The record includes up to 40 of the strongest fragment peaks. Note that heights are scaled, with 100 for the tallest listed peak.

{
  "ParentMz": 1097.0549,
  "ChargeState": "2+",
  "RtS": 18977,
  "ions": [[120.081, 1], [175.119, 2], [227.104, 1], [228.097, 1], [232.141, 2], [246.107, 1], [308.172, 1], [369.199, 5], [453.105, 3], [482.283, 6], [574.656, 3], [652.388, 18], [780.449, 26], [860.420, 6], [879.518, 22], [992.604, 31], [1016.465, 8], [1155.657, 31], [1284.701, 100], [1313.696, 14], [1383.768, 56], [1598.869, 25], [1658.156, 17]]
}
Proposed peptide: SGTFSDSQVEYLVQGLLHGR, probability 99%
Mods: none | Elemental formula: C96H149N27O32 | Explained intensity: 86% | Cleavages seen: 13 of 19 | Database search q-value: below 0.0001 | Source protein: V-type proton ATPase subunit H (BN1205_039780, A0A125YWH2) | Location: 180-199 | Taxon: Toxoplasma gondii | Observed mass: 2192.095 Da | Stretches of unproven order: S1-T3, F4-D6, S7-Q8, G15-L16
Fragment matches:
120.081	imm F
175.119	y1
228.097	b3-H2O
232.141	y2
246.107	b3
308.172	internal-LHG
369.199	y3
482.283	y4
652.388	y6
780.449	y7
879.518	y8
992.604	y9
1155.657	y10
1284.701	y11
1383.768	y12
1598.869	y14

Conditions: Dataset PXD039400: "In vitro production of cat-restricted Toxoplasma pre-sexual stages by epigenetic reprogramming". Species in the dataset: Homo sapiens and Toxoplasma gondii RH. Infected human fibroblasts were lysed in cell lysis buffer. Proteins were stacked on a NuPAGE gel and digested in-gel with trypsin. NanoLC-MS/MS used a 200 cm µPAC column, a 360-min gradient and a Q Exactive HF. The sample: strain: RH AP2XII-1 mAID / AP2XI-2 mAID; material: infected human foreskin fibroblast cells; genotype: AP2XII-1 and AP2XI-2 conditional double knockdown (auxin-inducible degron); treatment: indole-3-acetic acid (AP2 depletion); time: 48 h; medium: DMEM with 10% fetal bovine serum. Cleavage enzyme: trypsin. The data come from Q Exactive HF.